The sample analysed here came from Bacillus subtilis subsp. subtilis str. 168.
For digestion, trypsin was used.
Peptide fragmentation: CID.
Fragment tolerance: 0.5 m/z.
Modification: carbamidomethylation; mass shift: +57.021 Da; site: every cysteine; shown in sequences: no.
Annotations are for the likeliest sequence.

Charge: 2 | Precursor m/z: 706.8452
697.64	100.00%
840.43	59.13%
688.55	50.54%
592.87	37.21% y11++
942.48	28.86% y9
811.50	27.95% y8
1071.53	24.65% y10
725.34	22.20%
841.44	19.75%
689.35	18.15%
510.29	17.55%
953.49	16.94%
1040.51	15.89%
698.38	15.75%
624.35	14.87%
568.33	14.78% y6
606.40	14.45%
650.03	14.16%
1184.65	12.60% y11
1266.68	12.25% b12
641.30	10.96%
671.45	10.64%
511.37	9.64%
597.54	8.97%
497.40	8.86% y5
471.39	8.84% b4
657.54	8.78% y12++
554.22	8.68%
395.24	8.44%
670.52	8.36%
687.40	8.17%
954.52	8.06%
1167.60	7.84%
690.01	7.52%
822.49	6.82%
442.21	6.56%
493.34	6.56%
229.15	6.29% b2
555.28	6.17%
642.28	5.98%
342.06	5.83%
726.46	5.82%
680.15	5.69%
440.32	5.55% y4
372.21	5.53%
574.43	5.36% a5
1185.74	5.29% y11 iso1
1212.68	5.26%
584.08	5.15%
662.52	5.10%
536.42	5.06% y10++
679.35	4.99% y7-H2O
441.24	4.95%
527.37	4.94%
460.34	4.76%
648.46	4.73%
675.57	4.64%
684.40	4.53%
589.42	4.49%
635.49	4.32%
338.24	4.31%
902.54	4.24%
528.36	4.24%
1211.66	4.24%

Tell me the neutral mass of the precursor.
(m/z − 1.00728) × 2 = 1411.676 Da.

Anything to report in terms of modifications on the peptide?
No modifications to list.

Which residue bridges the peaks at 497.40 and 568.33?
The interval measures 70.93 and matches alanine (A), residue mass 71.04.

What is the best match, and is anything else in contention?
#1 VEIEMNEAGGHVK (99%)

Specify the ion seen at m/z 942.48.
It is y9 at m/z 942.48: the last 9 residues (MNEAGGHVK), charge 1+.

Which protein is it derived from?
Uncharacterized isomerase YfhB (yfhB, O31570), residues 264 to 276.

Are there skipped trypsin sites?
No site was missed.

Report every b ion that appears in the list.
b2, b4 and b12.